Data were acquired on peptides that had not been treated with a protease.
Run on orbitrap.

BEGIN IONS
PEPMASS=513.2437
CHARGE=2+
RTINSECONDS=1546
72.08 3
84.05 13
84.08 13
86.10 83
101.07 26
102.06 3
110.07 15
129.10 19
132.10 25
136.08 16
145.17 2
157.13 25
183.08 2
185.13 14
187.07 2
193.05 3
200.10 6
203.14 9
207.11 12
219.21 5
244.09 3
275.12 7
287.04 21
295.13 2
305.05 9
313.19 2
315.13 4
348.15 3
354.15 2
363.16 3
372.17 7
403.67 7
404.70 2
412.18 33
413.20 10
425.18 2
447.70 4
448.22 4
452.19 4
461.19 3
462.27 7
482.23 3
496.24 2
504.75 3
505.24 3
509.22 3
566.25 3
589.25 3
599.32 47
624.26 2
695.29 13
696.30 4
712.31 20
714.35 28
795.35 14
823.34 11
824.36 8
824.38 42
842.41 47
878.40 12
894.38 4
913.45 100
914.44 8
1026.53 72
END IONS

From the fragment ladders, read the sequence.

The uncharged mass of the precursor at m/z 513.2437 (2+) is 1024.473 Da.

b series | from N-terminus | start H+ (1.007):
b? 372.17: +371.16 = an open gap
b? 509.22: +137.05 = H
b? 566.25: +57.03 = G
b? 695.29: +129.04 = E
b? 823.34: +128.05 = Q
b? 894.38: +71.04 = A
Delta (MH+ - H2O - last b): 113.09 = L/I

Sequence with mass gaps: {371.16}HGEQAL. Mass does not tell L from I, so L stands for either.

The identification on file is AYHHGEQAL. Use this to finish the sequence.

The gap of 371.16 is AYH, calculated 371.159.
Whole peptide: calculated 1024.473 Da, measured 1024.473.

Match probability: 99%
Assigned peaks: [(84.05, "immonium E-H2O"), (86.10, "immonium L/I"), (101.07, "immonium Q"), (102.06, "immonium E"), (110.07, "immonium H"), (132.10, "y1"), (136.08, "immonium Y"), (185.13, "y2-H2O"), (203.14, "y2"), (207.11, "a2"), (313.19, "y3-H2O"), (315.13, "int. GEQ"), (348.15, "b6++"), (354.15, "b3-H2O"), (372.17, "b3"), (403.67, "b7-NH3++"), (412.18, "b7++"), (447.70, "b8++"), (452.19, "int. HGEQ"), (461.19, "int. HHGE"), (509.22, "b4"), (566.25, "b5"), (695.29, "b6"), (795.35, "a7"), (823.34, "b7"), (894.38, "b8")]